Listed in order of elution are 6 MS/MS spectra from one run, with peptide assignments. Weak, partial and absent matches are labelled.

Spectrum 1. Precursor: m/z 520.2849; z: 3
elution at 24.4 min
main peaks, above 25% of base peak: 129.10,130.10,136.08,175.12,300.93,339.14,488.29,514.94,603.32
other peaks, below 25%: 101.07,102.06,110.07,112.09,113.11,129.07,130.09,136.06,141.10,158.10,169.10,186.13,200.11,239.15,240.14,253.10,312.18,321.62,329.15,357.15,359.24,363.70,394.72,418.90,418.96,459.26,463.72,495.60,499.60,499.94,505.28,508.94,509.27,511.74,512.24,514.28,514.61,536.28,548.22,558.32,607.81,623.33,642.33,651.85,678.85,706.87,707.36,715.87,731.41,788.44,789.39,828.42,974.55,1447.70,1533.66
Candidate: KQAQE[+57.0215]SVKDEAIR [0.55]; or KQAQESVK[+57.0215]DEAIR [0.15]
Positional isomers that this scan does not fully resolve.
Fragment annotation under the best match: {"175.12": "y1", "359.24": "y3", "488.29": "y4", "603.32": "y5", "731.41": "y6", "459.26": "y8^2", "651.85": "y11^2", "715.87": "y12^2", "642.33": "b5", "828.42": "b7", "536.28": "b9^2", "158.10": "y1-NH3", "607.81": "y10-NH3^2", "706.87": "y12-H2O^2", "707.36": "y12-NH3^2", "239.15": "b2-H2O", "240.14": "b2-NH3", "514.28": "precursor-H2O^3", "514.61": "precursor-NH3^3", "101.07": "Imm-Q", "102.06": "Imm-E", "112.09": "Imm-R-NH3", "514.94": "precursor-NH3^3 iso1"}

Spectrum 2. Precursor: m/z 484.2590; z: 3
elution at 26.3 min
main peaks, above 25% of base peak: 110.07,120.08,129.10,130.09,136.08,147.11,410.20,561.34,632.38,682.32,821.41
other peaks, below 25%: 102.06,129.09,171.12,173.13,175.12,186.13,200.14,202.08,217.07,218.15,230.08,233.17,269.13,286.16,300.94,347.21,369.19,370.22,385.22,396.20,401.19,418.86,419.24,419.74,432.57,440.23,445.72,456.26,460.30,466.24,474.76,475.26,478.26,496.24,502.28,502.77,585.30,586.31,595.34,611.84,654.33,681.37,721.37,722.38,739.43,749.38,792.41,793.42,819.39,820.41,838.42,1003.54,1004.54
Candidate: [+26.0157]-EGRPSEHATLTAR [0.65]
Fragment annotation: {"175.12": "y1", "347.21": "y3", "460.30": "y4", "561.34": "y5", "632.38": "y6", "385.22": "y7^2", "432.57": "y12^3", "369.19": "b3", "466.24": "b4", "682.32": "b6", "819.39": "b7", "410.20": "b7^2", "445.72": "b8^2", "496.24": "b9^2", "401.19": "b7-H2O^2", "654.33": "a6", "478.26": "precursor-H2O^3", "102.06": "Imm-E", "110.07": "Imm-H"}

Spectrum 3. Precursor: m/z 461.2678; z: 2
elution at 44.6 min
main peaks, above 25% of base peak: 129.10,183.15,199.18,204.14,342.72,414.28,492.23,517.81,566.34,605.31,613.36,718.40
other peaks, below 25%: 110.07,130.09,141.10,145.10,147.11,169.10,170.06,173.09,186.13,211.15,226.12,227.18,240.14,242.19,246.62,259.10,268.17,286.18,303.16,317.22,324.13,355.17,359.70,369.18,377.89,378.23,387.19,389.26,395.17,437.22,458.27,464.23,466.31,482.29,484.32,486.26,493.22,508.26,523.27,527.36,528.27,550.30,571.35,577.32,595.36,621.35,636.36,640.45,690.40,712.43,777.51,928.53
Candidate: none found

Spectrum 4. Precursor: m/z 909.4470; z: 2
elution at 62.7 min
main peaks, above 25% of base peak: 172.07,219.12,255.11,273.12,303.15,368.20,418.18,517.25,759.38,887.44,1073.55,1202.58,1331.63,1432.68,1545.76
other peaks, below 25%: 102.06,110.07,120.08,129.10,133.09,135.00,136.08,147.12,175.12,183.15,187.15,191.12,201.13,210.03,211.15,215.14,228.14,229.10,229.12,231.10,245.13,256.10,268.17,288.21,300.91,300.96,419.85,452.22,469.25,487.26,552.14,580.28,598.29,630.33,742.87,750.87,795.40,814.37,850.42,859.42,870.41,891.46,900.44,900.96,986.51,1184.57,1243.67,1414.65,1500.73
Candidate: NGTLTEESVQEIVDHF [0.99]
Fragment annotation: {"303.15": "y2", "418.18": "y3", "517.25": "y4", "630.33": "y5", "759.38": "y6", "887.44": "y7", "986.51": "y8", "1073.55": "y9", "1202.58": "y10", "1331.63": "y11", "1432.68": "y12", "1545.76": "y13", "172.07": "b2", "273.12": "b3", "487.26": "b5", "870.41": "y7-NH3", "1184.57": "y10-H2O", "255.11": "b3-H2O", "256.10": "b3-NH3", "368.20": "b4-H2O", "469.25": "b5-H2O", "598.29": "b6-H2O", "814.37": "b8-H2O", "245.13": "a3", "900.44": "precursor-H2O^2", "187.15": "TL-CO internal", "215.14": "TL internal", "228.14": "VQ internal", "231.10": "TE internal", "102.06": "Imm-E", "110.07": "Imm-H", "120.08": "Imm-F"}

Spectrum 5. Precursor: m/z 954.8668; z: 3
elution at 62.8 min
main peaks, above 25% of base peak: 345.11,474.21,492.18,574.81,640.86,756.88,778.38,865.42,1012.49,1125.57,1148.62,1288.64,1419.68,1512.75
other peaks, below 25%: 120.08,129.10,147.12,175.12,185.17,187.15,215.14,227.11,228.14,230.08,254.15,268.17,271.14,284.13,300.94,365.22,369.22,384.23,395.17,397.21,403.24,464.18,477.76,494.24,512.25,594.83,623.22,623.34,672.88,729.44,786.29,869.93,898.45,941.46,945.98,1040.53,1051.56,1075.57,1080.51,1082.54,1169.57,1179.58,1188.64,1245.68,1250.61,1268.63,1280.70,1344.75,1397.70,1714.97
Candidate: unknown

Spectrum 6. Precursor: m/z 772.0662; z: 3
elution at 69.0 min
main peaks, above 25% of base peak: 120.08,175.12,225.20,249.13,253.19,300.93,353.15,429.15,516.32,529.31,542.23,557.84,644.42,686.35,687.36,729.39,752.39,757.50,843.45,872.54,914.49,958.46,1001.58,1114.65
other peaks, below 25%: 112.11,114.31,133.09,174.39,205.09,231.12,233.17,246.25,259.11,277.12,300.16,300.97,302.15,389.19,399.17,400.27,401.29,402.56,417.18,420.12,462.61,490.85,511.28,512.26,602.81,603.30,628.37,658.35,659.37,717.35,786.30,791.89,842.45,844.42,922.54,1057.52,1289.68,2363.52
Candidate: HEVESRQDAM[+15.9949]LEDLKDLLR as its M+1 isotope [0.85]
Fragment annotation: {"175.12": "y1", "401.29": "y3", "516.32": "y4", "644.42": "y5", "757.50": "y6", "872.54": "y7", "1001.58": "y8", "557.84": "y9^2"}

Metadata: Experimental condition: material: bacterial cells; medium: meat simulation medium; time: exponential growth phase. Protein cleavage by trypsin. Note that the data were acquired on Q Exactive HF-X with HCD fragmentation.